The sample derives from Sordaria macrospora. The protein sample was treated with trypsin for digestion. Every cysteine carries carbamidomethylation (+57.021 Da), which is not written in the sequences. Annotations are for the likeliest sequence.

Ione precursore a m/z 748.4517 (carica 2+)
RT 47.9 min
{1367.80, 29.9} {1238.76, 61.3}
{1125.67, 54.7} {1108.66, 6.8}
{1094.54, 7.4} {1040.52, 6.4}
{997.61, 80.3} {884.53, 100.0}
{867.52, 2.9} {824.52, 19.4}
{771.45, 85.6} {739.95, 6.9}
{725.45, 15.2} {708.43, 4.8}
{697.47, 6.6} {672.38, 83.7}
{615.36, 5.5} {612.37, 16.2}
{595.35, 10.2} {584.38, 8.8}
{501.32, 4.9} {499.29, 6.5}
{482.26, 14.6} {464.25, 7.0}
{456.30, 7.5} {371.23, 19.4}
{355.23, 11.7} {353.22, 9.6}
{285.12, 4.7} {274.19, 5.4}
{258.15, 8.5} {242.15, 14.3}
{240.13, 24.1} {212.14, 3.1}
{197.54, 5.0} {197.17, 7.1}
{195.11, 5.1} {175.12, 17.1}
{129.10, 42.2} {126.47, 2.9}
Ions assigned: 175.12 -> y1; 240.13 -> b2-H2O; 242.15 -> LQ internal; 258.15 -> b2; 274.19 -> y2; 353.22 -> b3-H2O; 355.23 -> LQL internal; 371.23 -> b3; 482.26 -> b4-NH3; 499.29 -> b4; 501.32 -> y4; 584.38 -> a5; 595.35 -> b5-NH3; 612.37 -> b5; 615.36 -> y5; 672.38 -> y6; 697.47 -> a6; 708.43 -> b6-NH3; 725.45 -> b6; 739.95 -> p-NH3++; 771.45 -> y7; 824.52 -> b7; 867.52 -> y8-NH3; 884.53 -> y8; 997.61 -> y9; 1108.66 -> y10-NH3; 1125.67 -> y10; 1238.76 -> y11; 1367.80 -> y12
Call: KELQLLVGNNIVR
Confidence: 99%
Molecular formula: C66H118N20O19
Calculated mass: 1494.8882 Da
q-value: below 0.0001
Source protein: Vacuolar protein sorting-associated protein 35 (SMACR_01064, A0A8S8ZM29)
Species: Sordaria macrospora
Measured neutral mass: 1494.889 Da
Residues whose order the peaks leave open: N10-I11